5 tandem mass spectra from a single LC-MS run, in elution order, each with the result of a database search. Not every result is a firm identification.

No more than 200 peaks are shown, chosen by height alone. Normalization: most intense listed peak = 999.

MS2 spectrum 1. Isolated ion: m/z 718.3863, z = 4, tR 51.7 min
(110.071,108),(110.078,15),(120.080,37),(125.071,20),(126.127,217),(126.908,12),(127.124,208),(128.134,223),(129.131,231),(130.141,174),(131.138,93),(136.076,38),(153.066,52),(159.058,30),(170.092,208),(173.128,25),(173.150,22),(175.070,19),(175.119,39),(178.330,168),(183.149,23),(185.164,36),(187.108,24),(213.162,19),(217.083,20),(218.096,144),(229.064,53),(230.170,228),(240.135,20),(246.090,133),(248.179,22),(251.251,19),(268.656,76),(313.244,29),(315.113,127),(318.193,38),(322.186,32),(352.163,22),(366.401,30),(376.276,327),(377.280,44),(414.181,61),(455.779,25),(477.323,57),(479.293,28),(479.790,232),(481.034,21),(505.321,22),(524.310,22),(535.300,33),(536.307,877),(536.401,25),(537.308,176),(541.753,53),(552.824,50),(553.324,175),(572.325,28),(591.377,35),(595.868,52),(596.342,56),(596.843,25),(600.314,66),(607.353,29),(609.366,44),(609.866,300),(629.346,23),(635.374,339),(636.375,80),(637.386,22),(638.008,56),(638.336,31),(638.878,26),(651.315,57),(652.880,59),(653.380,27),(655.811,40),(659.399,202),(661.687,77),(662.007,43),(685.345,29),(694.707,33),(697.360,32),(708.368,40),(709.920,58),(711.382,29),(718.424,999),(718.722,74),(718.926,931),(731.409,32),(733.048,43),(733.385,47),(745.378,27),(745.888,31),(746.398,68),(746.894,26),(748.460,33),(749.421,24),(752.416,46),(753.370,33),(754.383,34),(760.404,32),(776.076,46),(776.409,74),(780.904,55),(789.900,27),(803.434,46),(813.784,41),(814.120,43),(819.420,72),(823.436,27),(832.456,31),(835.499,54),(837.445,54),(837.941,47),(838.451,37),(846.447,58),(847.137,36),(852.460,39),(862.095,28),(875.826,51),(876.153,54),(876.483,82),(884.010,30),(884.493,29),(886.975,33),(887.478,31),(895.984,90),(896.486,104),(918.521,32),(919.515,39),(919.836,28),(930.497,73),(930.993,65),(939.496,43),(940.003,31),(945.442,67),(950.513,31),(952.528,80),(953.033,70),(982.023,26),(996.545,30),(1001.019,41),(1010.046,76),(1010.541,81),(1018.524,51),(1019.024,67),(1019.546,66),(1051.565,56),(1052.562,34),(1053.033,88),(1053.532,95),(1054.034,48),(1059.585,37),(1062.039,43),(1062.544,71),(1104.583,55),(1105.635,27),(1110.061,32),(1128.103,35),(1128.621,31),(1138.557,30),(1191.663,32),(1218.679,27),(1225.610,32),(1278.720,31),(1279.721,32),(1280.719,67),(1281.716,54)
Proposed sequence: NMSVIAHVDHGK(+229.16)STLTDSLVC(+57.02)K(+229.16) (prob. 0.99)
Ion assignments:
- 536.307: y2
- 635.374: y3
- 376.276: y1
- 129.131: reporter ion
- 230.170: intact tag
- 128.134: reporter ion
- 126.127: reporter ion
- 127.124: reporter ion
- 537.308: y2 13C
- 130.141: reporter ion
- 218.096: a2
- 246.090: b2
- 315.113: b3-H2O
- 110.071: imm(H)
- 1053.532: b18-H2O²⁺ 13C
- 131.138: reporter ion
- 1053.033: b18-H2O²⁺
- 1010.541: y14²⁺ 13C
- 636.375: y3 13C
- 952.528: y13²⁺
- 1010.046: y14²⁺
- 268.656: y2²⁺
- 776.409: y17³⁺ 13C
- 1062.544: b18²⁺ 13C
- 953.033: y13²⁺ 13C
- 1019.024: b17²⁺ 13C
- 414.181: b4-H2O
- 1051.565: y7
- 835.499: y5
- 229.064: b2-NH3
- 875.826: y20³⁺
- 1018.524: b17²⁺
- 1054.034: b18-H2O²⁺ 13C2
- 776.076: y17³⁺
- 752.416: y16³⁺
- 803.434: b13²⁺
- 377.280: y1 13C
- 1062.039: b18²⁺
- 814.120: y18³⁺ 13C
- 813.784: y18³⁺
- 708.368: b18³⁺
- 919.515: y21³⁺
- 318.193: y3²⁺
- 1059.585: y15²⁺
- 185.164: internal-VI-CO
- 1128.103: y16²⁺
- 1052.562: y7 13C
- 748.460: y4
- 753.370: b7
- 322.186: internal-IAH
- 1110.061: b19-NH3²⁺
- 950.513: y6
- 884.010: y12²⁺
- 187.108: internal-SV
- 352.163: internal-HVD
- 217.083: internal-TD
- 213.162: internal-VI

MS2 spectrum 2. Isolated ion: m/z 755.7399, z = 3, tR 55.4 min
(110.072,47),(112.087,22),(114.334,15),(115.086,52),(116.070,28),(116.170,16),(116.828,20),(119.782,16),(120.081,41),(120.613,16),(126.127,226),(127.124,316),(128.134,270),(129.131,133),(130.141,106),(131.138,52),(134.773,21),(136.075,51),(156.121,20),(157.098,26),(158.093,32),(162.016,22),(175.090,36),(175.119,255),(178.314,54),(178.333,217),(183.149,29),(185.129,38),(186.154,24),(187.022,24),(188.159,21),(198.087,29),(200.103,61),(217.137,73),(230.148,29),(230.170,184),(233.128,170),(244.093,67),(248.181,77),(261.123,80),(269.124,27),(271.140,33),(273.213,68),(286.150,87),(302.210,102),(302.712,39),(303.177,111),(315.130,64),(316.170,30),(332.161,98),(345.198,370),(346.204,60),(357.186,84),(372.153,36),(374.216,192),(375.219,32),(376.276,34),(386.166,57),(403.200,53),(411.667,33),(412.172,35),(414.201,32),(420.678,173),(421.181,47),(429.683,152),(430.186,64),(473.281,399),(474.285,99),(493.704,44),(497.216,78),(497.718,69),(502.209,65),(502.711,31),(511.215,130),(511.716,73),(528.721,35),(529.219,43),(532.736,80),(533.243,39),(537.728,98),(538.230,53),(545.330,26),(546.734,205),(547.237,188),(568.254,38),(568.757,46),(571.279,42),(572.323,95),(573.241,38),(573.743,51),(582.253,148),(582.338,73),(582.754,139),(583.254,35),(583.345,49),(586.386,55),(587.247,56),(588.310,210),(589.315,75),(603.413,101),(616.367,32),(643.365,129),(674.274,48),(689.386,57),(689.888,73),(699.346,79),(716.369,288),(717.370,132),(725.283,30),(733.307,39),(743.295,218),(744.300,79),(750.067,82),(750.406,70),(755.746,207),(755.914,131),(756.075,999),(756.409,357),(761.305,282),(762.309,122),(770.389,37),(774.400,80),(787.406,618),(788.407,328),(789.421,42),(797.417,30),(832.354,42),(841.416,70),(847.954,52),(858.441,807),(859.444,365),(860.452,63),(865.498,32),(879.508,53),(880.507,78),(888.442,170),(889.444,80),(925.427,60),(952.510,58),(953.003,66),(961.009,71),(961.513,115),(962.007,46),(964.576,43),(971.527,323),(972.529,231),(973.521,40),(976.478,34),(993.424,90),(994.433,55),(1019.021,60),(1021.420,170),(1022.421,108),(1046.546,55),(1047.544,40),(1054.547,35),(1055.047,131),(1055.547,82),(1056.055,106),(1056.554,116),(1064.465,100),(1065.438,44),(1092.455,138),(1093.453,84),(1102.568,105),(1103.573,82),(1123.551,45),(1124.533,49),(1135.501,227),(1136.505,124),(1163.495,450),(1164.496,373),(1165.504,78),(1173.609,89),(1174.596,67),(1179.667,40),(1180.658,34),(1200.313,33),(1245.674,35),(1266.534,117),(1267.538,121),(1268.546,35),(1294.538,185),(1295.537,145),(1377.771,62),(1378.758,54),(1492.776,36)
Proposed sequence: (+229.16)-N(+0.98)QVAMNPTNTVFDAK(+229.16)R (prob. 0.99)
Ion assignments:
- 345.198: b1
- 127.124: reporter ion
- 128.134: reporter ion
- 175.119: y1
- 126.127: reporter ion
- 230.170: intact tag
- 888.442: b6
- 129.131: reporter ion
- 643.365: b4
- 961.513: y15²⁺ 13C
- 130.141: reporter ion
- 302.210: y3²⁺
- 603.413: y3
- 572.323: b3
- 750.067: p-NH3³⁺
- 774.400: b5
- 889.444: b6 13C
- 689.888: y10²⁺ 13C
- 961.009: y15²⁺
- 750.406: p-NH3³⁺ 13C
- 860.452: a6
- 1377.771: y10
- 346.204: b1 13C
- 689.386: y10²⁺
- 586.386: y3-NH3
- 131.138: reporter ion
- 962.007: y15²⁺ 13C2
- 964.576: y6
- 120.081: imm(F)
- 1179.667: y8
- 302.712: y3²⁺ 13C
- 158.093: y1-NH3
- 112.087: imm(R-NH3)

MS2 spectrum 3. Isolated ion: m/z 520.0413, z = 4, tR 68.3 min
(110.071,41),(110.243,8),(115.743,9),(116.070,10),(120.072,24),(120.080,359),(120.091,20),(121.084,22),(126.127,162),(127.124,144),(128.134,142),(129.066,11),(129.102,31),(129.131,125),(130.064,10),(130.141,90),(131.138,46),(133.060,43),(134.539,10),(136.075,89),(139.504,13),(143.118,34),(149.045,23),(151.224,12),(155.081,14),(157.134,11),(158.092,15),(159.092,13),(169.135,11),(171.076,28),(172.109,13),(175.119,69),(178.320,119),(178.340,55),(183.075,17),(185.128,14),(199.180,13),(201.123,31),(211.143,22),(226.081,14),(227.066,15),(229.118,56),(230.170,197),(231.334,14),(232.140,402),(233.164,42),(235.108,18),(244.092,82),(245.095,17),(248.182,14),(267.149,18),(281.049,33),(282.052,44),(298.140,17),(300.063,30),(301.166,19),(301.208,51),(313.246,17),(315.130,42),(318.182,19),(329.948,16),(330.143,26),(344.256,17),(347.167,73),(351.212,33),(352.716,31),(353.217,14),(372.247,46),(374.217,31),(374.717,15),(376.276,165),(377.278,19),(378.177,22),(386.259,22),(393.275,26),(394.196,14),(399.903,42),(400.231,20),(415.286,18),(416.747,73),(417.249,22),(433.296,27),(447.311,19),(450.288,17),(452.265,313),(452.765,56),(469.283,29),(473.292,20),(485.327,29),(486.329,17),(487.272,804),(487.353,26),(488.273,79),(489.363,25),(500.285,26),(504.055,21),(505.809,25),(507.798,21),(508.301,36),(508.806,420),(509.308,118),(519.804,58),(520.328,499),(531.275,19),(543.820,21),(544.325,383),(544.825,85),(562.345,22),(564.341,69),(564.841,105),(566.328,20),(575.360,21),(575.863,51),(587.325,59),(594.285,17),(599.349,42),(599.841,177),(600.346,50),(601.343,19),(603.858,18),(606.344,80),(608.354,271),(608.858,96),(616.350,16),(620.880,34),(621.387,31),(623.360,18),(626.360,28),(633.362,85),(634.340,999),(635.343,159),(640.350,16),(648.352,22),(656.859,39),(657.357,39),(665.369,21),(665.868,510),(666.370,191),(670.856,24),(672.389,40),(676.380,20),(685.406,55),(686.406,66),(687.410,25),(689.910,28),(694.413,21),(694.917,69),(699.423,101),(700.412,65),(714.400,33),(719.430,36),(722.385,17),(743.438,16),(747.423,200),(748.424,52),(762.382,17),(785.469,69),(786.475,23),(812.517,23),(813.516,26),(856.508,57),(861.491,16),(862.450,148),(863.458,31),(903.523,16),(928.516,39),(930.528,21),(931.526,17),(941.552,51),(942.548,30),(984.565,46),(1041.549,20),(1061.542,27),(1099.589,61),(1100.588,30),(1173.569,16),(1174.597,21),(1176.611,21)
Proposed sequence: (+229.16)-AADFIDQALAQK(+229.16)N(+0.98)GR (prob. 0.99)
Ion assignments:
- 634.340: b4
- 487.272: b3
- 665.868: y10²⁺
- 508.806: y7²⁺
- 232.140: y2
- 544.325: y8²⁺
- 120.080: imm(F)
- 452.265: y6²⁺
- 608.354: y9²⁺
- 747.423: b5
- 230.170: intact tag
- 666.370: y10²⁺ 13C
- 599.841: y9-NH3²⁺
- 126.127: reporter ion
- 635.343: b4 13C
- 862.450: b6
- 127.124: reporter ion
- 128.134: reporter ion
- 129.131: reporter ion
- 509.308: y7²⁺ 13C
- 608.858: y9²⁺ 13C
- 130.141: reporter ion
- 544.825: y8²⁺ 13C
- 244.092: internal-DQ
- 606.344: a4
- 488.273: b3 13C
- 347.167: y3
- 416.747: y5²⁺
- 175.119: y1
- 452.765: y6²⁺ 13C
- 229.118: internal-ID
- 748.424: b5 13C
- 301.208: b1
- 600.346: y9-NH3²⁺ 13C
- 372.247: b2
- 131.138: reporter ion
- 315.130: internal-DQA
- 672.389: internal-AQK(+229.16)N(+0.98)
- 656.859: y10-H2O²⁺
- 657.357: y10-H2O²⁺ 13C
- 719.430: a5
- 352.716: y4²⁺
- 863.458: b6 13C
- 201.123: internal-ID-CO
- 1061.542: b8
- 330.143: y3-NH3
- 417.249: y5²⁺ 13C
- 121.084: imm(F) 13C
- 473.292: internal-K(+229.16)N(+0.98)
- 245.095: internal-DQ 13C
- 903.523: y6
- 158.092: y1-NH3
- 185.128: internal-AL
- 353.217: y4²⁺ 13C
- 157.134: internal-AL-CO

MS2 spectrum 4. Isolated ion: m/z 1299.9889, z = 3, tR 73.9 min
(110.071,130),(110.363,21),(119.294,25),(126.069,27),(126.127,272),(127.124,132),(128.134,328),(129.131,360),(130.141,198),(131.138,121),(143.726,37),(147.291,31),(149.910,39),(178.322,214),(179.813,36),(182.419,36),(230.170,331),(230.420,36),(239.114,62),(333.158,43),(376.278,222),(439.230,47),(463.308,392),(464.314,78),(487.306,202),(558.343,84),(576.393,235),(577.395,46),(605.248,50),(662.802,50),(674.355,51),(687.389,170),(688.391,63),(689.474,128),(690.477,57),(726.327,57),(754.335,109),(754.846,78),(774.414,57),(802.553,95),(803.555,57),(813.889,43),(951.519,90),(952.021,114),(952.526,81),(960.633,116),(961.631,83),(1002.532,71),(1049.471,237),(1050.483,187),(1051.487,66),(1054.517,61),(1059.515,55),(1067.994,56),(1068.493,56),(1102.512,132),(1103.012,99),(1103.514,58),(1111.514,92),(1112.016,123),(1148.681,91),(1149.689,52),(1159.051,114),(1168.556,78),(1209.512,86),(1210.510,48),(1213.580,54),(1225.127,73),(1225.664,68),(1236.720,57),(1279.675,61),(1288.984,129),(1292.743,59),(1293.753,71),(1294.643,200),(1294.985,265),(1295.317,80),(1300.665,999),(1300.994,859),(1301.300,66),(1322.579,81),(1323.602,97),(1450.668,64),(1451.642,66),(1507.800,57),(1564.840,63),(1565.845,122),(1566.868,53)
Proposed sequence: K(+229.16)EAESC(+57.02)DC(+57.02)LQGFQLTHSLGGGTGSGMGTLLISK(+229.16) (prob. 0.65); else K(+229.16)EAESC(+57.02)DC(+57.02)LQGFQLTHSLGGGTGSGMGTLLLSK(+229.16) (prob. 0.30)
Ion assignments, taking the likeliest candidate:
- 463.308: y2
- 129.131: reporter ion
- 230.170: intact tag
- 128.134: reporter ion
- 126.127: reporter ion
- 1049.471: b7
- 576.393: y3
- 376.278: y1
- 487.306: b2
- 130.141: reporter ion
- 1050.483: b7 13C
- 687.389: b4
- 127.124: reporter ion
- 1102.512: b17-NH3²⁺
- 110.071: imm(H)
- 689.474: y4
- 131.138: reporter ion
- 960.633: y7
- 1159.051: b18-NH3²⁺
- 952.021: y18²⁺ 13C
- 754.335: b11²⁺
- 1103.012: b17-NH3²⁺ 13C
- 1323.602: b23-NH3²⁺
- 802.553: y5
- 1148.681: y9
- 951.519: y18²⁺
- 1209.512: b8
- 558.343: b3
- 961.631: y7 13C
- 952.526: y18²⁺ 13C2
- 1322.579: b9
- 464.314: y2 13C
- 1293.753: y11 13C
- 1051.487: b7 13C2
- 1450.668: b10
- 688.391: b4 13C
- 1564.840: y15
- 239.114: internal-TH
- 1279.675: y24-H2O²⁺
- 1292.743: y11
- 1103.514: b17-NH3²⁺ 13C2
- 803.555: y5 13C
- 690.477: y4 13C
- 774.414: b5
- 1149.689: y9 13C
- 605.248: b8²⁺
- 1210.510: b8 13C
- 439.230: internal-LTHS
- 577.395: y3 13C

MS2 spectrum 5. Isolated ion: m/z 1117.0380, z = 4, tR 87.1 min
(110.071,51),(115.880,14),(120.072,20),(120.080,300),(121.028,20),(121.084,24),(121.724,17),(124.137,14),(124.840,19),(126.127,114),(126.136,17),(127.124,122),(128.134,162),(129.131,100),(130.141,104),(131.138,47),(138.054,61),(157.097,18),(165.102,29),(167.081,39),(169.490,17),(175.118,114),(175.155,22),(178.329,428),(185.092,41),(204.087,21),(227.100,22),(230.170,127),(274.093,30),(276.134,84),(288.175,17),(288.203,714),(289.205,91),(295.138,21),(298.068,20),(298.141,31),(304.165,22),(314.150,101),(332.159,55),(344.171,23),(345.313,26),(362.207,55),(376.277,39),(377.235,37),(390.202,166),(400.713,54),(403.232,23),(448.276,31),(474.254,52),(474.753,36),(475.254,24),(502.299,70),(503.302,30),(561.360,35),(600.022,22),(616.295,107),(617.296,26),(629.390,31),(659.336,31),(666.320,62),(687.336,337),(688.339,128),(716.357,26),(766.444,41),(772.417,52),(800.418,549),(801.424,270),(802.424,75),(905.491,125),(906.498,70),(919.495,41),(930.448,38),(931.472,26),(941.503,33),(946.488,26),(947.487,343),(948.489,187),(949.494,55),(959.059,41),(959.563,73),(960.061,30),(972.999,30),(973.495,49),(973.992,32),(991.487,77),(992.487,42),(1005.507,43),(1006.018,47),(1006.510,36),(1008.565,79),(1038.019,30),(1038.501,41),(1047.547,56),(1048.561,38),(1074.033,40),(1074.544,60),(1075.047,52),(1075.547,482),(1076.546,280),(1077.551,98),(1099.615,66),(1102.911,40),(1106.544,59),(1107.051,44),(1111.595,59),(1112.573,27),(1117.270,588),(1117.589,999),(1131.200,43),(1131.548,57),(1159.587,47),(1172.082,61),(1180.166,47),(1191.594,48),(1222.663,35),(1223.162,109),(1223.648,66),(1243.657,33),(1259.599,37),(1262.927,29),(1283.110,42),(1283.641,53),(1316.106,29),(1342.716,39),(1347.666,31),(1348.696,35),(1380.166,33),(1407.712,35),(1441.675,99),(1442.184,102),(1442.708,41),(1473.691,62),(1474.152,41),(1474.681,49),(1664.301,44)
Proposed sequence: (+229.16)-C(+57.02)PEALFQPSFLGMESC(+57.02)GIHETTFNSIM(+15.99)K(+229.16)C(+57.02)DVDIR as its M+1 isotope (prob. 0.70); else (+229.16)-C(+57.02)PEALFQPSFLGM(+15.99)ESC(+57.02)GIHETTFNSIMK(+229.16)C(+57.02)DVDIR as its M+1 isotope (prob. 0.10); else (+229.16)-C(+57.02)PEALFQPC(+57.02)FLGMESC(+57.02)GIHETTFNSIM(+15.99)K(+229.16)SDVDIR as its M+1 isotope (prob. 0.05)
Ion assignments, taking the likeliest candidate:
- 288.203: y2
- 800.418: b5
- 1075.547: b7
- 947.487: b6
- 687.336: b4
- 120.080: imm(F)
- 1076.546: b7 13C
- 801.424: b5 13C
- 948.489: b6 13C
- 390.202: b1
- 128.134: reporter ion
- 688.339: b4 13C
- 230.170: intact tag
- 127.124: reporter ion
- 175.118: y1
- 126.127: reporter ion
- 616.295: b3
- 130.141: reporter ion
- 314.150: internal-PSF-H2O
- 129.131: reporter ion
- 1077.551: b7 13C2
- 289.205: y2 13C
- 276.134: internal-FQ
- 802.424: b5 13C2
- 502.299: y4
- 1047.547: a7
- 332.159: internal-PSF
- 949.494: b6 13C2
- 362.207: a1
- 110.071: imm(H)
- 973.495: y14²⁺ 13C
- 131.138: reporter ion
- 919.495: a6
- 185.092: internal-PS
- 167.081: internal-PS-H2O
- 973.992: y14²⁺ 13C2
- 298.141: internal-PEA
- 659.336: a4
- 972.999: y14²⁺
- 503.302: y4 13C
- 617.296: b3 13C
- 121.084: imm(F) 13C
- 403.232: y3
- 157.097: internal-PS-CO
- 126.136: reporter ion

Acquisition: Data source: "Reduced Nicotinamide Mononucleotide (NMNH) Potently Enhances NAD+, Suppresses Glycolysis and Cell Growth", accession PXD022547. The sample was obtained from Homo sapiens. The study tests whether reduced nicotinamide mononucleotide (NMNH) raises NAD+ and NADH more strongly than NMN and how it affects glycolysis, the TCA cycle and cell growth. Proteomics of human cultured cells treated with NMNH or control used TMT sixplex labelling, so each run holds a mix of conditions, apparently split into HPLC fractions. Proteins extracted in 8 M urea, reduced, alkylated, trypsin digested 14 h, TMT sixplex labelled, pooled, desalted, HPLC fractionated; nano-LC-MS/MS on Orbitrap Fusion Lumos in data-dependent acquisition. Conditions of this sample: material: cultured cells. Digested with trypsin. Acquisition details: instrument Orbitrap Fusion Lumos, fragmentation HCD.